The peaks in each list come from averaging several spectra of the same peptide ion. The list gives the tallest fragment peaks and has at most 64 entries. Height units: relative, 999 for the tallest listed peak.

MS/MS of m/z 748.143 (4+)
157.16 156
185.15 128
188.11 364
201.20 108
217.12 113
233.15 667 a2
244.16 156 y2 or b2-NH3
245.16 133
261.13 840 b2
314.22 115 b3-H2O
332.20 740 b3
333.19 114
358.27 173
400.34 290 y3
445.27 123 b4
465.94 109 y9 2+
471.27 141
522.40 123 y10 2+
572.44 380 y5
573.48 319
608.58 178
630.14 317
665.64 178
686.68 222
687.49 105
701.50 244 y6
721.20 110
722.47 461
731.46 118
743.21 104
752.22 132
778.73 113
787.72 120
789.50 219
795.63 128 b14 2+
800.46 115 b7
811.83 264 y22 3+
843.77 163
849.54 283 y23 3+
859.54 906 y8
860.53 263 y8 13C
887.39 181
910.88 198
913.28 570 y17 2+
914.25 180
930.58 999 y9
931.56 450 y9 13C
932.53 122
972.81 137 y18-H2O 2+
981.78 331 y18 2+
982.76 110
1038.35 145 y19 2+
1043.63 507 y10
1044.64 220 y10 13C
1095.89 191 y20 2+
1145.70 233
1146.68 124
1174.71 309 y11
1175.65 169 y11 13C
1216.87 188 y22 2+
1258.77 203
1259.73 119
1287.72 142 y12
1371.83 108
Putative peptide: MEALLNQDIHPVDILLMLAASEGDRPK [99%]
Share of listed intensity explained: 63%
Cleavages seen: 17 of 26
Stretches of unproven order: M1-E2, N6-Q7, P11-I14, A20-S21, G23-D24, R25-K27

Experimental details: In terms of species, the sample is from Zea mays. Spectra were acquired by HCD fragmentation. Fragments were measured at unit resolution, so match them within 0.5 m/z.